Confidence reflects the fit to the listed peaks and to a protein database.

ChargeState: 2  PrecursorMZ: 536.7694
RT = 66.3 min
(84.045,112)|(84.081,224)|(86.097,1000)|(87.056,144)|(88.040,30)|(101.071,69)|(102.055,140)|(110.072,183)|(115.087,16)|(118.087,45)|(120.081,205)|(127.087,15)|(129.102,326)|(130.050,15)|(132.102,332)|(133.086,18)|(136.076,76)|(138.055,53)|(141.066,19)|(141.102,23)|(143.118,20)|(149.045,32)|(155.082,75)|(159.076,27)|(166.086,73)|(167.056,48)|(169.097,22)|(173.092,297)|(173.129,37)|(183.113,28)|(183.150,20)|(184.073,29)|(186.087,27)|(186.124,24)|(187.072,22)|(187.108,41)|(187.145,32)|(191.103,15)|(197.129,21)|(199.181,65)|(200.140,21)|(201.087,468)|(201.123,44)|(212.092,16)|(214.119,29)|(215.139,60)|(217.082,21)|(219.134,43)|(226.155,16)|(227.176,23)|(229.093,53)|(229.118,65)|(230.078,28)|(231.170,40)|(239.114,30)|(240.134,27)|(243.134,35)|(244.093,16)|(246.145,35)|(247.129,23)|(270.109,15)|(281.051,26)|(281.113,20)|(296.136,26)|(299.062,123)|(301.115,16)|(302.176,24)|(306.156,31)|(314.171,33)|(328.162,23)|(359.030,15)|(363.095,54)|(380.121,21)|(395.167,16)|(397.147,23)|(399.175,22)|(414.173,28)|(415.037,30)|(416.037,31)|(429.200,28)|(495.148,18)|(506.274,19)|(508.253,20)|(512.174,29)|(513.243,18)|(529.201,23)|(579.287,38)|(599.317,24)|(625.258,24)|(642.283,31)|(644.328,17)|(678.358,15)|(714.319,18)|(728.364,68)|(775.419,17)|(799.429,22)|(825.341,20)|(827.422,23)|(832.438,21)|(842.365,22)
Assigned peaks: y1 +L = 132.102; y2 +V = 231.170; b2 +AE = 201.087; b3 +I = 314.171; b4 +D = 429.200; b8 = 842.365; b8-NH3 = 825.341; a2 = 173.092; internal-DGQ = 301.115; internal-NNV = 328.162; internal-GQNN = 414.173; E-H2O immonium = 84.045; L/I immonium = 86.097; N immonium = 87.056; D immonium = 88.040; Q immonium = 101.071; E immonium = 102.055
First choice: AEIDGQNNVL
Probability: 95%
Monoisotopic mass: 1071.5197 Da; Matched intensity: 45%; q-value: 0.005; From protein: Very large A-kinase anchor protein (CRYBG3, Q68DQ2); Residues: 816-825; Protein's organism: Homo sapiens; Precursor neutral mass: 1071.524 Da; Residues the ladder does not order: A1-E2, G5-N8

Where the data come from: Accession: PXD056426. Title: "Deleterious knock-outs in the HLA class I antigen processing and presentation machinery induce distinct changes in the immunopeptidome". Taxon: Homo sapiens. Conditions of this sample: strain: HAP1; material: cultured cells; extract: HLA class I immunopeptides (W6/32 immunoprecipitation). No protease was added before measurement. Acquisition: HCD on Q Exactive HF.